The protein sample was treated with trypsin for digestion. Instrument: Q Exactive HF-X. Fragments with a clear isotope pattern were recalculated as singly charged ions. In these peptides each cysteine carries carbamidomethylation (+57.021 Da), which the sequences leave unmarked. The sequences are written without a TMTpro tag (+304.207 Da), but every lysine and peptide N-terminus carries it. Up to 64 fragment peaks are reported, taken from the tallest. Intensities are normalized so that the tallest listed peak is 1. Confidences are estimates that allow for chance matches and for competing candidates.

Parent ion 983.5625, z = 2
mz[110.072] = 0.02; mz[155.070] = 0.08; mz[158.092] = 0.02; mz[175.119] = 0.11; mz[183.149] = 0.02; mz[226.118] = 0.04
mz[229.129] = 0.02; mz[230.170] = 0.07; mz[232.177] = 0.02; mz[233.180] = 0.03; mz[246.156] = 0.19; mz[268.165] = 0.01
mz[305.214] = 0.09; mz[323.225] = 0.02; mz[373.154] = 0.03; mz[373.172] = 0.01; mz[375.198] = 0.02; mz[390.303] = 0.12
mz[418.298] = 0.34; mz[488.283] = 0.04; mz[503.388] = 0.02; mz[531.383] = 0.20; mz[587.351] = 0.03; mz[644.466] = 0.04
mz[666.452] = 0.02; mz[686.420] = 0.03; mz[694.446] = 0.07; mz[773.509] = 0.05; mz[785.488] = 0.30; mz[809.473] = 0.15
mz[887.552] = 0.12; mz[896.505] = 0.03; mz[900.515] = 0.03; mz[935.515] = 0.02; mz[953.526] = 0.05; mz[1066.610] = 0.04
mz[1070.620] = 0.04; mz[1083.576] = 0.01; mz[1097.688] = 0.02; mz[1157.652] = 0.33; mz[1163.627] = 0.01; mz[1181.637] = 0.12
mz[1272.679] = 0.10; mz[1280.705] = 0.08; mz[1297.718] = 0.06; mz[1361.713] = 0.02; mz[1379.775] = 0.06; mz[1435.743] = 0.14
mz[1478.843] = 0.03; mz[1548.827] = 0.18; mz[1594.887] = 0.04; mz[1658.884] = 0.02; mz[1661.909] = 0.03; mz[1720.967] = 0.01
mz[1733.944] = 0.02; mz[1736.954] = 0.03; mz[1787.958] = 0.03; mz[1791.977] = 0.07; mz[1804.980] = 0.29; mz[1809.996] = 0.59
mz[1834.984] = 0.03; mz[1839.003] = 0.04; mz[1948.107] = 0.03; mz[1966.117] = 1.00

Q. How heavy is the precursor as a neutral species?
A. 1965.110 Da, the result of (m/z minus 1.00728) times 2.

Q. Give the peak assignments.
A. 175.12 (y1), 246.16 (y2), 375.20 (y3), 488.28 (y4), 587.35 (y5), 686.42 (y6), 785.49 (y7), 900.52 (y8), 1070.62 (y10), 1157.65 (y11), 1272.68 (y12), 1435.74 (y13), 1548.83 (y14), 418.30 (b1), 531.38 (b2), 694.45 (b3), 809.47 (b4), 896.51 (b5), 953.53 (b6), 1066.61 (b7), 1181.64 (b8), 1280.71 (b9), 1379.78 (b10), 1478.84 (b11), 1720.97 (b13), 158.09 (y1-NH3), 229.13 (y2-NH3), 935.52 (b6-H2O), 1163.63 (b8-H2O), 390.30 (a1), 503.39 (a2), 666.45 (a3), 1966.12 (precursor), 373.17 (internal DSGL), 305.21 (intact tag)

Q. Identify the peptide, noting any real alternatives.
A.
#1 LLYDSGLDVVVLEAR - secure

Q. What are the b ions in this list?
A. b1, b2, b3, b4, b5, b6, b7, b8, b9, b10, b11 and b13.